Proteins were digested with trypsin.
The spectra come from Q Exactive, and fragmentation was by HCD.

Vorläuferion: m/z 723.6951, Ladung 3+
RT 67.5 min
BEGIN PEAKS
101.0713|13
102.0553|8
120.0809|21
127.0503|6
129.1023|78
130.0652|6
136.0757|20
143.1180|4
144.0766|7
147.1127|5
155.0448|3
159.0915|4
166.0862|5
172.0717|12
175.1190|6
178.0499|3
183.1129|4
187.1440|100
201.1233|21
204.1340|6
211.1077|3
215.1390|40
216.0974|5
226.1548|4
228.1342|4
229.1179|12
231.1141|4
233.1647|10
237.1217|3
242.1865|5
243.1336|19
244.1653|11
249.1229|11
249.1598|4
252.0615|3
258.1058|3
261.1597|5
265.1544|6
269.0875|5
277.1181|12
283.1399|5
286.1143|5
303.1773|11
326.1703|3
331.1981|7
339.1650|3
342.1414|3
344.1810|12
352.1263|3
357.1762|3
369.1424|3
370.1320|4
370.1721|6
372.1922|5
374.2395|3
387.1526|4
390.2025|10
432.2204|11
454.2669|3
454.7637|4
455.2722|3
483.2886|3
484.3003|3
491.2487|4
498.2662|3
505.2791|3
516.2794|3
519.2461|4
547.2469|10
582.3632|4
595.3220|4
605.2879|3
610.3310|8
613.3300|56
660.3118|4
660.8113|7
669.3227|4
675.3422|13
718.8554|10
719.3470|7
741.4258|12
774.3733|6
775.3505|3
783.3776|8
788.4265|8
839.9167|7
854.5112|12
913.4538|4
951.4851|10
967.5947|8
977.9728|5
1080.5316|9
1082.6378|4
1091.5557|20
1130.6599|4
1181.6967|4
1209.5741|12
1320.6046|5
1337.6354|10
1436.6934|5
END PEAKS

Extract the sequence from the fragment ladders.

The precursor at m/z 723.6951 with charge 3+ has a neutral mass of 2168.063 Da.

The y ladder begins at 19.018 (water plus a proton) and is read from the C-terminus:
y1 175.1190: +156.1012 = R
y2 303.1773: +128.0583 = Q
y3 432.2204: +129.0431 = E
y4 547.2469: +115.0265 = D
y5 675.3422: +128.0953 = K
y6 788.4265: +113.0843 = L/I
y7 951.4851: +163.0586 = Y
y8 1080.5316: +129.0465 = E
y9 1209.5741: +129.0425 = E
y10 1337.6354: +128.0613 = Q
y11 1436.6934: +99.0580 = V
The last y ion falls 732.38 short of MH+, which corresponds to a gap, not read here

b ladder from the N-terminus, baseline proton = 1.007:
b2 215.1390: +214.1317 = a gap that may be L/I + T (this step gives no order)
b3 344.1810: +129.0420 = E
b4 491.2487: +147.0677 = F

Given the precursor mass, the b ion at 491.2487 and the y ion at 1436.6934 break bonds that are 242.14 apart: a gap that may be E + L/I, or K + N (this step gives no order)

Partial sequence: [214.1317]EF[242.14]VQEEYLKDEQR. L is written for L/I.

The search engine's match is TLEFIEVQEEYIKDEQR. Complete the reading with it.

214.1317 = TL (calculated 214.132)
242.14 = IE (calculated 242.127)
Whole peptide: calculated 2168.064 Da, measured 2168.063.

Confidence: confident
Fragment annotation: 101.0713 = Q immonium, 102.0553 = E immonium, 120.0809 = F immonium, 136.0757 = Y immonium, 175.1190 = y1, 187.1440 = a2, 215.1390 = b2, 303.1773 = y2, 326.1703 = b3-H2O, 339.1650 = internal EVQ-H2O, 344.1810 = b3, 357.1762 = internal EVQ, 369.1424 = internal QEE-H2O, 372.1922 = internal LEF-H2O, 387.1526 = internal QEE, 390.2025 = internal LEF, 432.2204 = y3, 491.2487 = b4, 519.2461 = internal EFIE, 547.2469 = y4, 605.2879 = y9²⁺, 660.3118 = y10-H2O²⁺, 660.8113 = y10-NH3²⁺, 669.3227 = y10²⁺, 675.3422 = y5, 718.8554 = y11²⁺, 774.3733 = y12-H2O²⁺, 783.3776 = y12²⁺, 788.4265 = y6, 839.9167 = y13²⁺, 913.4538 = y14²⁺, 951.4851 = y7, 977.9728 = y15²⁺, 1080.5316 = y8, 1209.5741 = y9, 1320.6046 = y10-NH3, 1337.6354 = y10, 1436.6934 = y11